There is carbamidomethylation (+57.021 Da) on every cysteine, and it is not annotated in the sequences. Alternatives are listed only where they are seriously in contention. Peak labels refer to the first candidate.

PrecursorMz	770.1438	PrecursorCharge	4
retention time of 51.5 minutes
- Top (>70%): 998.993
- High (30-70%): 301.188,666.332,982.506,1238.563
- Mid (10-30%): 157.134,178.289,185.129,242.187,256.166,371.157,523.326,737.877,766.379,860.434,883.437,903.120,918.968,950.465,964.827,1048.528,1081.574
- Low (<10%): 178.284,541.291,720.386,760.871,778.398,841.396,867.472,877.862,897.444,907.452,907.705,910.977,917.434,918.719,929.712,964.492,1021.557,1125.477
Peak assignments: internal LA-CO at 157.134 | internal LA at 185.129 | b6 at 523.326 | y17+++ at 666.332 | y13++ at 778.398 | b9 at 883.437 | y16++ at 950.465 | b10-H2O at 964.492 | b10 at 982.506 | y17++ at 998.993 | y18++ at 1048.528 | b11 at 1081.574
Best candidate: AGAPLLACEVVPSQEETLAQTAHWITER (prob. 60%); else none of these (prob. 40%)

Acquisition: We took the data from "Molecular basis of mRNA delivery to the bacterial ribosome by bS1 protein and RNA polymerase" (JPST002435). Species of origin: Escherichia coli. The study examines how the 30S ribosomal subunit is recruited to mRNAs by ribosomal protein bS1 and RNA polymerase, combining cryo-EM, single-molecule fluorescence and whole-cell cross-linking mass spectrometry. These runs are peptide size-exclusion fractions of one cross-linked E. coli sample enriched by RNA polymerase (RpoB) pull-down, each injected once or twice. Conditions of this sample: fraction: peptide SEC fraction 6. Proteins were digested with trypsin. These are HCD spectra acquired on Orbitrap Fusion Lumos.